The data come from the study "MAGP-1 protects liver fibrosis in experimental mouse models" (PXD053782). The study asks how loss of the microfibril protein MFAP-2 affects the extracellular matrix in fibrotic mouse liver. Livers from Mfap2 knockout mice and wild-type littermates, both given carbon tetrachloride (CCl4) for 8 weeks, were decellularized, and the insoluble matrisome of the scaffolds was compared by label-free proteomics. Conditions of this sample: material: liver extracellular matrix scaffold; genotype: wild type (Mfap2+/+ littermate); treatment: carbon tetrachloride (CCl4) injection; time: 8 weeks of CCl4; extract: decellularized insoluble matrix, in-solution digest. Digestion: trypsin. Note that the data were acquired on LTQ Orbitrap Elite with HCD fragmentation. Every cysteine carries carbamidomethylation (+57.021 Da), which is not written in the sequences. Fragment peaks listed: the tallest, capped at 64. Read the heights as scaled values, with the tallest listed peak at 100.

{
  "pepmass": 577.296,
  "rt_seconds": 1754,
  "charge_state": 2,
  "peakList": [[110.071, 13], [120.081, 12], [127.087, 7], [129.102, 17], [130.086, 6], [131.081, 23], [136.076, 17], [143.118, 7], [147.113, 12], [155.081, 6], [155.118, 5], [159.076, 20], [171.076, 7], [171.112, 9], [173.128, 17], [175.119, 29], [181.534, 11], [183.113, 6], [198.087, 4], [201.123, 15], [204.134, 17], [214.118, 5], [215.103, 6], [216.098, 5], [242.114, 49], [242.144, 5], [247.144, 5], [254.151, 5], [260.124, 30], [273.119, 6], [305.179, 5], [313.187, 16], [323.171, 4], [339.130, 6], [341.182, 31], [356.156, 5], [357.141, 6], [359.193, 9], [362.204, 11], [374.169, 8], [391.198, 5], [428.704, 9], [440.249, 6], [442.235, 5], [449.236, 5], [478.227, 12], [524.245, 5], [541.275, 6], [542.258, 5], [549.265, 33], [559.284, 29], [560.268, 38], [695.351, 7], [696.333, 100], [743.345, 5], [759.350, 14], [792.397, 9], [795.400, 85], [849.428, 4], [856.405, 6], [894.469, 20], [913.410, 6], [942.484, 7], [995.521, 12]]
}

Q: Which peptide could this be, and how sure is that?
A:
1. SATVVFASTDR [near certain, 99%]

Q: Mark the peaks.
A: 175.119 y1 | 391.198 y3 | 478.227 y4 | 549.265 y5 | 696.333 y6 | 795.400 y7 | 894.469 y8 | 995.521 y9 | 159.076 b2 | 260.124 b3 | 359.193 b4 | 273.119 y2-NH3 | 374.169 y3-NH3 | 242.114 b3-H2O | 341.182 b4-H2O | 440.249 b5-H2O | 131.081 a2 | 173.128 internal TV-CO | 183.113 internal TV-H2O | 201.123 internal TV | 247.144 internal VF | 120.081 Imm-F

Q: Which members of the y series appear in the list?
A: y1, y3, y4, y5, y6, y7, y8 and y9.

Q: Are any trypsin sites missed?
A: No missed sites.

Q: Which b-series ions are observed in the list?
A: b2, b3 and b4.

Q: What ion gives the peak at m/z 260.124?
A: mz=260.124; ion=b3; description=the first 3 residues (SAT), charge 1+